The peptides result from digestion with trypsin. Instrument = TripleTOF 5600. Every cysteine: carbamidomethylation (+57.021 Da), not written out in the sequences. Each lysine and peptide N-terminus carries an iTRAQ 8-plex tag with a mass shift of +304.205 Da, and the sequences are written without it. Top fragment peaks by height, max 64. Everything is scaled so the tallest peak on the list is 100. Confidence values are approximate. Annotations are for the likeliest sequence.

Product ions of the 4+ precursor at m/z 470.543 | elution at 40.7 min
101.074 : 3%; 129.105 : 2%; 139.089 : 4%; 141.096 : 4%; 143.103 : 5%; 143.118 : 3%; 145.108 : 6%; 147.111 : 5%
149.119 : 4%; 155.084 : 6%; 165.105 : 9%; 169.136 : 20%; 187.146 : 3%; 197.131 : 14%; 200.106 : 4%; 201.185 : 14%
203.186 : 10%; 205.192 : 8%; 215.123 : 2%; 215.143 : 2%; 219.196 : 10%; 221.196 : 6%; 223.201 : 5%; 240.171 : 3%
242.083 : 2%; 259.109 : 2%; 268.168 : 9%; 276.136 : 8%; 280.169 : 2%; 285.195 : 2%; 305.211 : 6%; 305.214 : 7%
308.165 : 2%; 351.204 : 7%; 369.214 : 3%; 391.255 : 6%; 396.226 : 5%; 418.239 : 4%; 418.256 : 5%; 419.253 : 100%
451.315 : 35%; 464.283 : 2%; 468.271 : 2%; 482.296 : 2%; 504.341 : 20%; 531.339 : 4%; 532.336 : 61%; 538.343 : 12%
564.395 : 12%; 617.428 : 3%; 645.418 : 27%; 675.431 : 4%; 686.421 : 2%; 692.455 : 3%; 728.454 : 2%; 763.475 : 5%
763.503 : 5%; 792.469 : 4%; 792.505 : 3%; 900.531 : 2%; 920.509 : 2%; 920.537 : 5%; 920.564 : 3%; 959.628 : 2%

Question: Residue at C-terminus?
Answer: That is lysine (K).

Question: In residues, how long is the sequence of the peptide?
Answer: Length: 11 residues.

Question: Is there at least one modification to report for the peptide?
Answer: None to report.

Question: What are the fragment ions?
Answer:
y1	451.315
y2	564.395
y3	692.455
y4	763.503
y6	959.628
b1	419.253
b2	532.336
b3	645.418
b4	792.505
b5	920.564
y3-17	675.431
a1	391.255
a2	504.341
a3	617.428
cleaved tag	305.211

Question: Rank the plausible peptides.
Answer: {"NLLFQPVAQLK": "very strong, 99%"}